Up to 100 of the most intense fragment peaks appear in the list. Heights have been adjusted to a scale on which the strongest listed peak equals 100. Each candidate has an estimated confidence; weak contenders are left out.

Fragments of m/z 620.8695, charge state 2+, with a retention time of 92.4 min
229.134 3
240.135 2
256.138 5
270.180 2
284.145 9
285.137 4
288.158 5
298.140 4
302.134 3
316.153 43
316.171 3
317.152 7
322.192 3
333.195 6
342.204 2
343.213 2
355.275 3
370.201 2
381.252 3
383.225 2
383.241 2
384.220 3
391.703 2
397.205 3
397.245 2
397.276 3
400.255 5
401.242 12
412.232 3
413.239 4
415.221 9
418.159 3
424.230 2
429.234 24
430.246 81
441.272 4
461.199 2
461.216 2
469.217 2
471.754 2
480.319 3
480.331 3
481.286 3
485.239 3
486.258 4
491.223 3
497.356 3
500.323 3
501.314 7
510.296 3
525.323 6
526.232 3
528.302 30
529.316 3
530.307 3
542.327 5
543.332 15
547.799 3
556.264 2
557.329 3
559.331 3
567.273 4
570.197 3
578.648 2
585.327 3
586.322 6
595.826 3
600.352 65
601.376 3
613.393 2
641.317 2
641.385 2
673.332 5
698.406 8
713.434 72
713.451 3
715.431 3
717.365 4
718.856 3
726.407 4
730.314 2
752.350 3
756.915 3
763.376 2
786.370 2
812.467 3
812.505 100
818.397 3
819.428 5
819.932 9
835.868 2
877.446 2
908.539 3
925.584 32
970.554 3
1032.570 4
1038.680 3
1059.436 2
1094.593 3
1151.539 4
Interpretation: SDLIVLGLPWK
Match confidence: very high
Modifications: none; Formula: C60H97N13O15; Intensity explained: 68%; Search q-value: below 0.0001; Organism: Homo sapiens; Neutral mass: 1239.724 Da; Specificity: one end was not made by the enzyme; Order not fixed by the main ion series: S1-D2, W10-K11
Marked peaks: 333.195 = y2, 430.246 = y3, 543.332 = y4, 600.352 = y5, 713.434 = y6, 812.505 = y7, 925.584 = y8, 1038.680 = y9, 316.153 = b3, 429.234 = b4, 528.302 = b5, 641.385 = b6, 698.406 = b7, 908.539 = b9, 316.171 = y2-NH3, 412.232 = y3-H2O, 298.140 = b3-H2O, 510.296 = b5-H2O, 288.158 = a3, 401.242 = a4, 613.393 = a6, 270.180 = int VLG, 342.204 = int DLI, 381.252 = int LGLP, 441.272 = int DLIV

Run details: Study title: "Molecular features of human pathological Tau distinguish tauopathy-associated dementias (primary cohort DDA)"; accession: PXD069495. Source species: Homo sapiens. Sample conditions: material: cerebral cortex; clinical group: chronic traumatic encephalopathy; extract: sarkosyl-insoluble fraction. The proteins had been digested by trypsin. The experiment used timsTOF Pro as its mass spectrometer.